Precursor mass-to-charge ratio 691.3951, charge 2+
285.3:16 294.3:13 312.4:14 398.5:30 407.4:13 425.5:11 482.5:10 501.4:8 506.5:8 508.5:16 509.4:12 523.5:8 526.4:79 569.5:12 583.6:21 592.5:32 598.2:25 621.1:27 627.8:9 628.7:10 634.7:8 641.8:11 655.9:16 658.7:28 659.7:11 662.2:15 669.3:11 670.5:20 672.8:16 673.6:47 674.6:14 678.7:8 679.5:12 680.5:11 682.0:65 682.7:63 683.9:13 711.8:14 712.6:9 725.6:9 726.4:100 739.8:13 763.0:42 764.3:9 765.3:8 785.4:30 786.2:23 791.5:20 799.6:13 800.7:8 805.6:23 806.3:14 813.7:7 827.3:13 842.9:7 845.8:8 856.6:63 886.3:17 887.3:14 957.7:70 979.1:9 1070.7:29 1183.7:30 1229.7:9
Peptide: VVLLTGETSTDLK(+6.02) 0.99
Modifications: a heavy SILAC label on K13; Elemental formula: C54[13C]6H106N14O22; Monoisotopic mass: 1380.7807 Da; Error: -3.7 ppm; Backbone bonds with an ion: 9 of 12; Protein's organism: Homo sapiens
Assigned peaks: 526.4 = b5, 957.7 = y9, 682.0 = precursor-18^2, 856.6 = y8, 592.5 = y11^2, 1183.7 = y11, 1070.7 = y10, 583.6 = b6, 670.5 = y6, 508.5 = b5-18, 312.4 = b3, 799.6 = y7, 294.3 = b3-18, 407.4 = b4-18, 569.5 = y5, 425.5 = b4, 482.5 = y4, 1229.7 = b12, 800.7 = y7 iso1, 813.7 = b8

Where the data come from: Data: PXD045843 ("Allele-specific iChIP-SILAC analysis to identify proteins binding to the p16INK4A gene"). The sample comes from Homo sapiens. Conditions of this sample: strain: HCT116; material: cells; treatment: anti-FLAG immunoprecipitation (iChIP of p16INK4A locus). Digest: trypsin. The instrument was LTQ Orbitrap Velos, and the fragmentation method was CID. Expect fragment mass errors of up to 0.5 m/z.